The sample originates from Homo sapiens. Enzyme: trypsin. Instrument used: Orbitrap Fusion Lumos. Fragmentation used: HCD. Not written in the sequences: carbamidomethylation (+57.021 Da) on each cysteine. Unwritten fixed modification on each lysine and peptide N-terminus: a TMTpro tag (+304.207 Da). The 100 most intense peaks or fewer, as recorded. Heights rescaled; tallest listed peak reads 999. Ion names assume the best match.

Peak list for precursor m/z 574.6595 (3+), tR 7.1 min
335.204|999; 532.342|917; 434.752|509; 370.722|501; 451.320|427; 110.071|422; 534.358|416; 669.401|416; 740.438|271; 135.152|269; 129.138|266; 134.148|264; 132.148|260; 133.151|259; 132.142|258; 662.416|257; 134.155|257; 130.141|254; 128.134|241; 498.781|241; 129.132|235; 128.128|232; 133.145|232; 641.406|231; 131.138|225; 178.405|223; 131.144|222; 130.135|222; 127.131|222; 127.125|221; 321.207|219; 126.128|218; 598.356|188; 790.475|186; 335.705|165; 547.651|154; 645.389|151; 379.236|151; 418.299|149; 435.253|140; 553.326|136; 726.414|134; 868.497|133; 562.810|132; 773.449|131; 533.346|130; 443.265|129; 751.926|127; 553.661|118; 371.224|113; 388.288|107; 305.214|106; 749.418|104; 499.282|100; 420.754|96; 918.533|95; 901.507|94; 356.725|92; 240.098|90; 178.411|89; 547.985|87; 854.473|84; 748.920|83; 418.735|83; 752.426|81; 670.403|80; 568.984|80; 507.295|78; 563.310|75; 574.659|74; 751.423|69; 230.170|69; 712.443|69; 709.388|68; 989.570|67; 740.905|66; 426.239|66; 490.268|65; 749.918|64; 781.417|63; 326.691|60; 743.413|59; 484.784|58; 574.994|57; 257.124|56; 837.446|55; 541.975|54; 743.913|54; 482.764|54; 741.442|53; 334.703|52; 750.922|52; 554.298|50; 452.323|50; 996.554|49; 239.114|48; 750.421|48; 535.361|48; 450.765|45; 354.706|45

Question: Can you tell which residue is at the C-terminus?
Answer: Lysine (K).

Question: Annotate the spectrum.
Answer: 451.320 y1; 598.356 y2; 726.414 y3; 854.473 y4; 418.299 b1; 532.342 b2; 669.401 b3; 335.204 b3++; 740.438 b4; 370.722 b4++; 868.497 b5; 434.752 b5++; 996.554 b6; 498.781 b6++; 562.810 b7++; 534.358 y2-CH4SO; 662.416 y3-CH4SO; 709.388 y3-NH3; 790.475 y4-CH4SO; 837.446 y4-NH3; 918.533 y5-CH4SO; 989.570 y6-CH4SO; 326.691 b3-NH3++; 426.239 b5-NH3++; 490.268 b6-NH3++; 554.298 b7-NH3++; 641.406 a3; 712.443 a4; 553.326 precursor-CH4SO+++; 568.984 precursor-NH3+++; 574.659 precursor+++; 257.124 int(QQ); 110.071 H immonium; 305.214 cleaved tag; 126.128 tag reporter; 127.125 tag reporter; 127.131 tag reporter; 128.128 tag reporter; 128.134 tag reporter; 129.132 tag reporter; 129.138 tag reporter; 130.135 tag reporter; 130.141 tag reporter; 131.138 tag reporter; 131.144 tag reporter; 132.142 tag reporter; 132.148 tag reporter; 133.145 tag reporter; 133.151 tag reporter; 134.148 tag reporter; 134.155 tag reporter; 135.152 tag reporter; 335.705 b3++ isotope; 371.224 b4++ isotope; 435.253 b5++ isotope; 452.323 y1 isotope; 499.282 b6++ isotope; 533.346 b2 isotope; 535.361 y2-CH4SO isotope; 553.661 precursor-CH4SO+++ isotope; 563.310 b7++ isotope; 574.994 precursor+++ isotope; 670.403 b3 isotope; 741.442 b4 isotope

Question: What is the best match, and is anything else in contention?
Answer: LNHAQQQM(ox)K (confidence 99%)

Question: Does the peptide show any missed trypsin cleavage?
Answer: The peptide contains none.

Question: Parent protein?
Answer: Midasin (MDN1, Q9NU22), residues 800 to 808.

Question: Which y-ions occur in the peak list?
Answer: y1, y2, y3 and y4.